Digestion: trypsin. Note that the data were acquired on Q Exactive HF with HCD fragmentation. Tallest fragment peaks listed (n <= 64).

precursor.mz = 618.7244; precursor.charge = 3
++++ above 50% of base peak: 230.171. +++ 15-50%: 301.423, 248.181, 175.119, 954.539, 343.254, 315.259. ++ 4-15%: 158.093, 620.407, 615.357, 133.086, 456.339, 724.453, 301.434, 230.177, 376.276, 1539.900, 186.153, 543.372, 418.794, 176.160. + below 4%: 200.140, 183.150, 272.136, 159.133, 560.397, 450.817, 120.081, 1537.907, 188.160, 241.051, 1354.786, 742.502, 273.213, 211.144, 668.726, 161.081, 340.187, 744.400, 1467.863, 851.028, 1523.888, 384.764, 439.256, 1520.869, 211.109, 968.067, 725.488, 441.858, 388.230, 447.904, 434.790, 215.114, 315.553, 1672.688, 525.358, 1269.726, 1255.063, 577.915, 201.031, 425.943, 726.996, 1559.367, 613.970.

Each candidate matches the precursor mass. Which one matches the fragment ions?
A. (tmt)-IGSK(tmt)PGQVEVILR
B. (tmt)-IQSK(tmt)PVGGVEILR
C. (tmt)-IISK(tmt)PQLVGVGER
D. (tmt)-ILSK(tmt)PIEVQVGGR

Candidate D. Compare the matched b and y ions: 3 for A, 2 for B, 6 for C and 10 for D.

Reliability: confident, 99%
Peak assignments:
* 175.119 = y1
* 388.230 = y4
* 615.357 = y6
* 744.400 = y7
* 954.539 = y9
* 343.254 = b1
* 456.339 = b2
* 543.372 = b3
* 450.817 = b4^2
* 620.407 = b7^2
* 158.093 = y1-NH3
* 215.114 = y2-NH3
* 272.136 = y3-NH3
* 525.358 = b3-H2O
* 315.259 = a1
* 340.187 = int PIE
* 439.256 = int PIEV
* 230.171 = intact tag